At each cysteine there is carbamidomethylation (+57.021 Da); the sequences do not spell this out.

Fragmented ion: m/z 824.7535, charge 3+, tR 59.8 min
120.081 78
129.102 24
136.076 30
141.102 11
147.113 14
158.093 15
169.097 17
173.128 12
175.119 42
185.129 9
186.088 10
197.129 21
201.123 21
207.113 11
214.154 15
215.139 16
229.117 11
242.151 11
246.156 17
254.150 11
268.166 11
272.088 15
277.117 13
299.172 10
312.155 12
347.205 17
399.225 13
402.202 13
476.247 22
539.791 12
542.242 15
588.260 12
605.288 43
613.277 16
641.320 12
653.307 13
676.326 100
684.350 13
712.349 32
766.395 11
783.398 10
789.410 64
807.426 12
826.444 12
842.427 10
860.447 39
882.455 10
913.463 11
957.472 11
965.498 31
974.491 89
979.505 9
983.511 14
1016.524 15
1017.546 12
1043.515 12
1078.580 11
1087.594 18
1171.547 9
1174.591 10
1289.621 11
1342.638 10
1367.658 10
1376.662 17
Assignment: APVTEDVIGTISDSINALAEETAR [99%]
Molecular formula: C104H174N28O41; Calculated monoisotopic mass: 2471.2391 Da; Precursor mass error: -0.2 ppm; Share of listed intensity explained: 64%; Bond coverage: 17 of 23; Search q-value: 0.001; Measured neutral mass: 2471.239 Da; Order not shown by the fragments: A1-P2, T4-D6, I8-G9, D13-I15
Annotation:
y(1)+ +R 175.119
y(2)+ +A 246.156
y(3)+ +T 347.205
y(4)+ +E 476.247
y(5)+ +E 605.288
y(6)+ +A 676.326
y(7)+ +L 789.410
y(8)+ +A 860.447
y(9)+ +N 974.491
y(12)+ +DSI 1289.621
y(13)+ +S 1376.662
b(2)+ +AP 169.097
b(3)+ +V 268.166
b(6)+ +TED 613.277
b(7)+ +V 712.349
b(9)+ +IG 882.455
b(10)+ +T 983.511
y(1)-NH3+ 158.093
y(5)-NH3+ 588.260
y(8)-H2O+ 842.427
y(9)-NH3+ 957.472
y(20)-H2O++ 1043.515
b(8)-H2O+ 807.426
b(10)-H2O+ 965.498
b(11)-H2O+ 1078.580
b(14)-H2O+ 1367.658
a(2)+ 141.102
internal VT-CO 173.128
internal AL 185.129
internal NA 186.088
internal PV 197.129
internal VT 201.123
internal TI 215.139
internal INA 299.172
internal PVTED 542.242

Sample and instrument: Sample details: organism: Homo sapiens; material: dental calculus; extract: EDTA demineralization, FASP tryptic digest. Protease: trypsin. The experiment used Q Exactive HF as its mass spectrometer.